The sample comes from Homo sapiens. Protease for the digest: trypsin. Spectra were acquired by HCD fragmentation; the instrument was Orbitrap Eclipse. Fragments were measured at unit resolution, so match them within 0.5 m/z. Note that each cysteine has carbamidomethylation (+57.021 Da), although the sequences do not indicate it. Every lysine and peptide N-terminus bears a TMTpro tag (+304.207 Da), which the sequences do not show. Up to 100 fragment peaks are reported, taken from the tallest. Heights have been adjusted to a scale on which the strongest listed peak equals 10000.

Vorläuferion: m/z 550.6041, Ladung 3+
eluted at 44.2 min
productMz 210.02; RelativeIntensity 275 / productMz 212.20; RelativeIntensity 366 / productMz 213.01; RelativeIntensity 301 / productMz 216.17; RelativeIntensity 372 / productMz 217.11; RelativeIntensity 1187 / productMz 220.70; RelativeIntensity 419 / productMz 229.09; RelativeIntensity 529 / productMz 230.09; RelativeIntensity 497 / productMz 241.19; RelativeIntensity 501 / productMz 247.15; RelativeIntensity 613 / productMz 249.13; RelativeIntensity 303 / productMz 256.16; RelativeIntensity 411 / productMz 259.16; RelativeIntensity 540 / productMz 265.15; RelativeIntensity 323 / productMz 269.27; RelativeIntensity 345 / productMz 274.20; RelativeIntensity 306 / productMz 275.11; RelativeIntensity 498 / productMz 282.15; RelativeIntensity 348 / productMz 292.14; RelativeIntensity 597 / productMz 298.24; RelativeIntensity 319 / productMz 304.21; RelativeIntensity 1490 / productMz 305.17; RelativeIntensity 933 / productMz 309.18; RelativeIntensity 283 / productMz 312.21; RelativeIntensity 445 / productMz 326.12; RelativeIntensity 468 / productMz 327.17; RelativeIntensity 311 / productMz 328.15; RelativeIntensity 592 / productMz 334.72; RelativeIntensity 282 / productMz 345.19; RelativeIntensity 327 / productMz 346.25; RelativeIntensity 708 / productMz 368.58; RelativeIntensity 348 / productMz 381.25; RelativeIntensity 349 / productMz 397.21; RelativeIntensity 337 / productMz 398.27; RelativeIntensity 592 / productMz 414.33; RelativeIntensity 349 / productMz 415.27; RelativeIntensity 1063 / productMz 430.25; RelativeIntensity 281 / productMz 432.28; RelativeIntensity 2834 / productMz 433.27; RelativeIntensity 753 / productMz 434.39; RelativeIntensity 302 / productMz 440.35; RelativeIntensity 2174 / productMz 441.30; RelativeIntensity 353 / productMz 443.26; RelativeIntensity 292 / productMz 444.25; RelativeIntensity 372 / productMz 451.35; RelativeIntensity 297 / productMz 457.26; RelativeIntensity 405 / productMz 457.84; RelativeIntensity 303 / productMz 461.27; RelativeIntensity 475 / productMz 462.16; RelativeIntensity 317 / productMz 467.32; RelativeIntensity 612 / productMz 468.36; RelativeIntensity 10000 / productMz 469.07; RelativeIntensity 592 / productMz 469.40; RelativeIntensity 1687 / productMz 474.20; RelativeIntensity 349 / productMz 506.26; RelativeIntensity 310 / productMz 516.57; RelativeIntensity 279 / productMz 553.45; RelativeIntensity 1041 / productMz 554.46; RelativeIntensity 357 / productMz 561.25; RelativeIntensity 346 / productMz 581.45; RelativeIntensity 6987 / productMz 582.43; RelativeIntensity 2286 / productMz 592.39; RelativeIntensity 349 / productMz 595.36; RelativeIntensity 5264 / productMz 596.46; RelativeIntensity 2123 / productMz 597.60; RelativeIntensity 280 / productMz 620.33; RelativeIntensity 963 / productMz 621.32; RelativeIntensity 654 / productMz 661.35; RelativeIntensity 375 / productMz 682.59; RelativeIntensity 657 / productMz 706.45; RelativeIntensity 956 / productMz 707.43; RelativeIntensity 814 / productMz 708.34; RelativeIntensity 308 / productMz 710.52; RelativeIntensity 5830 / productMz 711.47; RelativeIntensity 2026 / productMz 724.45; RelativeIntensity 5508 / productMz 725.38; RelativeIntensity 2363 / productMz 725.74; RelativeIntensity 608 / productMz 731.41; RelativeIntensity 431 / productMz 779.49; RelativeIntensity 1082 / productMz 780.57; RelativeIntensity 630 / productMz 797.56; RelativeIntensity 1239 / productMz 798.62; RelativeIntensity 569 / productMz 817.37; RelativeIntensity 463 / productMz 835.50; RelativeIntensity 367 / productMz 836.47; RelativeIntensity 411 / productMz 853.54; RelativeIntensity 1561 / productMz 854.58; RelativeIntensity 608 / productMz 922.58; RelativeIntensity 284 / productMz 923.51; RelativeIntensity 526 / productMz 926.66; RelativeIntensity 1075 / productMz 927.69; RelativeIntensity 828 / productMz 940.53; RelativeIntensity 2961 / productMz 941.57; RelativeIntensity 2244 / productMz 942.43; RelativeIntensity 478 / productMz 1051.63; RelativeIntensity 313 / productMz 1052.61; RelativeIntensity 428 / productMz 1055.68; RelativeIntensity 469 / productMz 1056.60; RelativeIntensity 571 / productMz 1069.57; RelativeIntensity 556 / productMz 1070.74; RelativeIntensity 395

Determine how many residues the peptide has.
The peptide has 10 residues.

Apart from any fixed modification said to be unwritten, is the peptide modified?
No modifications to list.

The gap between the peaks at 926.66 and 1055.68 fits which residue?
The match is glutamate (E): gap 129.02, residue mass 129.04.

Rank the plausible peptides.
YLESEEYQER, very strong, 99%

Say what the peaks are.
y2 304.21
y3-H2O 414.33
y3-NH3 415.27
y3 432.28
y3 isotope 433.27
a1 440.35
b1 468.36
a2 553.45
b2 581.45
b2 isotope 582.43
y4 595.36
y4 isotope 596.46
y5-H2O 706.45
b3 710.52
b3 isotope 711.47
y5 724.45
y5 isotope 725.38
b4-H2O 779.49
b4-H2O isotope 780.57
b4 797.56
b4 isotope 798.62
y6 853.54
y6 isotope 854.58
b5 926.66
y7 940.53
y7 isotope 941.57
b6 1055.68
y8 1069.57
y8 isotope 1070.74

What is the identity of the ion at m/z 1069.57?
Ion: y8. m/z: 1069.57. Corresponds to the last 8 residues (ESEEYQER), charge 1+.